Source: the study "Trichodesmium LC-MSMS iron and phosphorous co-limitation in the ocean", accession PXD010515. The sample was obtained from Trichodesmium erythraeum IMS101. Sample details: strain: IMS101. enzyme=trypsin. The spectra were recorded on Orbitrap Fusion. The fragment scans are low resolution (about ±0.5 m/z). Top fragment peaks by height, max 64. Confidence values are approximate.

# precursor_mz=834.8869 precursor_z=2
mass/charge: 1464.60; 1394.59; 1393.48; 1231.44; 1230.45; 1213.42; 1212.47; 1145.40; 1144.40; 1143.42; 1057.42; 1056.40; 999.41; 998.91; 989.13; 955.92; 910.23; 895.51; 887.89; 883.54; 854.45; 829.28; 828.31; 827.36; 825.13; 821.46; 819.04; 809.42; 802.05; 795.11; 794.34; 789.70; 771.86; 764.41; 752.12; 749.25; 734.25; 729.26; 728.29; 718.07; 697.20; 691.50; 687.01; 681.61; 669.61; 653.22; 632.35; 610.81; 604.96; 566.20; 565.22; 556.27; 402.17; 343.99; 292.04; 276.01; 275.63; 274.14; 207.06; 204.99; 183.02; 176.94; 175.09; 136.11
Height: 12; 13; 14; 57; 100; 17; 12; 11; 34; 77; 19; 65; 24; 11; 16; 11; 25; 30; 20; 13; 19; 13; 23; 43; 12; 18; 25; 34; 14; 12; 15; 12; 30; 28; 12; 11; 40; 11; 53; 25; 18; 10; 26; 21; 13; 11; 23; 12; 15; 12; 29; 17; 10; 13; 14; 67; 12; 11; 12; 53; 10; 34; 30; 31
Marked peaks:
mz,ion
136.11,Imm-Y
175.09,y1
176.94,a2
204.99,b2
274.14,y2
276.01,b3
402.17,y3
565.22,y4
566.20,y4 M+1
697.20,y12++
728.29,y5
729.26,y5 M+1
809.42,y6-H2O
827.36,y6
828.31,y6 M+1
999.41,y8
1056.40,y9
1057.42,y9 M+1
1143.42,y10
1144.40,y10 M+1
1212.47,y11-H2O
1213.42,y11-NH3
1230.45,y11
1231.44,y11 M+1
1393.48,y12
1394.59,y12 M+1
1464.60,y13
Sequences that fit:
1. GFAYSSGGDVYYQVR (99%)
Mods: none
Error: +0.8 ppm
Matched intensity: 59%
Backbone bonds with an ion: 12 of 14
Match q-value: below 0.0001
From protein: Cysteine--tRNA ligase (cysS, Q10XJ9)
Species: Trichodesmium erythraeum